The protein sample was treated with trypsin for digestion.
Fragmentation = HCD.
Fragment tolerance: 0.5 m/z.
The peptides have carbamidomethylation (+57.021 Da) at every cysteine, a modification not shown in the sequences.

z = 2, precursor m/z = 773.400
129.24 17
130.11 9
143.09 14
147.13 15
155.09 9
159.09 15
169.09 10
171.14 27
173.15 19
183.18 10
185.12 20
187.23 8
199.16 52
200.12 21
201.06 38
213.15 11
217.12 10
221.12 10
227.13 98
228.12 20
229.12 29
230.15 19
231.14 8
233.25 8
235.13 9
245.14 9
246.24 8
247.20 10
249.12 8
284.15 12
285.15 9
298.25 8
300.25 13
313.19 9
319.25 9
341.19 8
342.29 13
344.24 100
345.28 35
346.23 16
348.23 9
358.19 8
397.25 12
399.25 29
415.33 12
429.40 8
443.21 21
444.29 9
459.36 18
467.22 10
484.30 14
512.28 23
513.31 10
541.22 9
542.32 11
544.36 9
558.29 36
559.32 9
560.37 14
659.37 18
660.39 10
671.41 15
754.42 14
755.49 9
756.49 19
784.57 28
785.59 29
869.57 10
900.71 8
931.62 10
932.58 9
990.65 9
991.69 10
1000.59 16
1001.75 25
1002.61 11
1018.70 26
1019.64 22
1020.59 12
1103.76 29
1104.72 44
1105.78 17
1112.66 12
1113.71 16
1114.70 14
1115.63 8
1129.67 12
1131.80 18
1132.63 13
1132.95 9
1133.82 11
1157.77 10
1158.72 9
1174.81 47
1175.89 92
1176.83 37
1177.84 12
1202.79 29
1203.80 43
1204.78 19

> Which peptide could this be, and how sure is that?
RGNDDLLFSIAPEV
Probability correct: 0.99
Next best: none

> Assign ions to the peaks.
y2 247.20
y3 344.24
y4 415.33
y10 1103.76
b4 443.21
b5 558.29
b6 671.41
b7 784.57
b8 931.62
b9 1018.70
b10 1131.80
b11 1202.79
b5-NH3 541.22
b9-H2O 1000.59
b10-H2O 1113.71
a1 129.24
a3 300.25
b5 iso1 559.32
b10 iso1 1132.63

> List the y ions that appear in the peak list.
y2, y3, y4 and y10.

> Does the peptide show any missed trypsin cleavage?
No cut occurred after R1, so the count is 1.